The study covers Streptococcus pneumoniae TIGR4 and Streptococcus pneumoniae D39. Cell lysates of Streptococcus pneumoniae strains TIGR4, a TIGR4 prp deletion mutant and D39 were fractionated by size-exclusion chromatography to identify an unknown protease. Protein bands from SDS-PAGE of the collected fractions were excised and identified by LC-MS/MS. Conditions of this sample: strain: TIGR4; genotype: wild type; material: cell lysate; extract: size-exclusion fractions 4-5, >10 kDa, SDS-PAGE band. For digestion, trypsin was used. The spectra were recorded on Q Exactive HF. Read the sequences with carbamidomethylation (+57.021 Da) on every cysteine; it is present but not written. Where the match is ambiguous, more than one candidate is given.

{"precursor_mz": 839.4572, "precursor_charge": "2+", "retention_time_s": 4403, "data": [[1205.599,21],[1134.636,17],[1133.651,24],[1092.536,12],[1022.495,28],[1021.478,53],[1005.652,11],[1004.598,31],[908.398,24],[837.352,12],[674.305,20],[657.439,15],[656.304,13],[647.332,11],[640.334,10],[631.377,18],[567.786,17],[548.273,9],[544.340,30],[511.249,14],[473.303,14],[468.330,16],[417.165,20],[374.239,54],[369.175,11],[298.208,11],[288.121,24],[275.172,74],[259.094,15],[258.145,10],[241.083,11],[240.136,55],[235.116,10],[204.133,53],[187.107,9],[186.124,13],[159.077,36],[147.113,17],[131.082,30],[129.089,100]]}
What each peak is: 147.113 [y1] | 204.133 [y2] | 275.172 [y3] | 374.239 [y4] | 473.303 [y5] | 544.340 [y6] | 657.439 [y7] | 1004.598 [y10] | 1133.651 [y11] | 631.377 [y12++] | 159.077 [b2] | 288.121 [b3] | 417.165 [b4] | 674.305 [b6] | 837.352 [b7] | 908.398 [b8] | 1021.478 [b9] | 511.249 [b9++] | 567.786 [b10++] | 1205.599 [b11] | 186.124 [y2-H2O] | 187.107 [y2-NH3] | 258.145 [y3-NH3] | 131.082 [a2] | 241.083 [int EE-H2O] | 259.094 [int EE]
Peptide call: SAEEKEYALIAVVAGK (0.99)
Modifications: none
Chemical formula: C75H124N18O25
Calculated mass: 1676.8985 Da
Share of listed intensity explained: 68%
Backbone bonds with an ion: 14 of 15
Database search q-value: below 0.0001
From protein: DhaL domain-containing protein (SPD_0403, A0A0H2ZQS9)
Residues: 334-349
Species: Streptococcus pneumoniae